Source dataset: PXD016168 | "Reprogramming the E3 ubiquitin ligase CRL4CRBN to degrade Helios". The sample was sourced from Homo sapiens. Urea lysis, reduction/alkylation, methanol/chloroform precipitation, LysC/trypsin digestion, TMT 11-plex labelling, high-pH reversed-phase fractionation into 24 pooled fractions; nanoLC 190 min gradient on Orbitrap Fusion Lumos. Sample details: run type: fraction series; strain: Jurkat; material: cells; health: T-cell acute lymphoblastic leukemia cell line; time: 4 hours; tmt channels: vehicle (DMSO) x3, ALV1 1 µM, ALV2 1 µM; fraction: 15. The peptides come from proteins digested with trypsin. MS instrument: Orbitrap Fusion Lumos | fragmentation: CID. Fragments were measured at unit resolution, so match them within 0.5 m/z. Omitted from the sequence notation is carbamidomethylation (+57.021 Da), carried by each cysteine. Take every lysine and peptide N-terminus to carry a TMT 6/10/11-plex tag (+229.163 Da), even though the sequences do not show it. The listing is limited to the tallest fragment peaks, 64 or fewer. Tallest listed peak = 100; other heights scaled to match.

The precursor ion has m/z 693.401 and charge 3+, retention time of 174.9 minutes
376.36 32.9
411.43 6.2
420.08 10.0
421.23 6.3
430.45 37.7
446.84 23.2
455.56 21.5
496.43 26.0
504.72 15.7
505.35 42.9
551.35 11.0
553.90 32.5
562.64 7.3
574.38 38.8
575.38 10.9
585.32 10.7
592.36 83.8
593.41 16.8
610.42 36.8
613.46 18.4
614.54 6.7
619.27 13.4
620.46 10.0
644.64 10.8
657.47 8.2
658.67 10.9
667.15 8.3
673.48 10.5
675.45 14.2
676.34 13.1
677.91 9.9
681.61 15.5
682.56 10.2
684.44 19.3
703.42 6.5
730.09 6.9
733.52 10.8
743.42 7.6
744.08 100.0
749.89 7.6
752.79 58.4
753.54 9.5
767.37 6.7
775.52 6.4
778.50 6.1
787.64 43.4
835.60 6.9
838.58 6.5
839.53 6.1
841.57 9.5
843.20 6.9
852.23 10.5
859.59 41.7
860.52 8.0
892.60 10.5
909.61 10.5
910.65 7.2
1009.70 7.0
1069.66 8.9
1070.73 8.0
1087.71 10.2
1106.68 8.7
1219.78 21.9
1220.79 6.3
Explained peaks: nothing assigned
Candidate peptides: not identified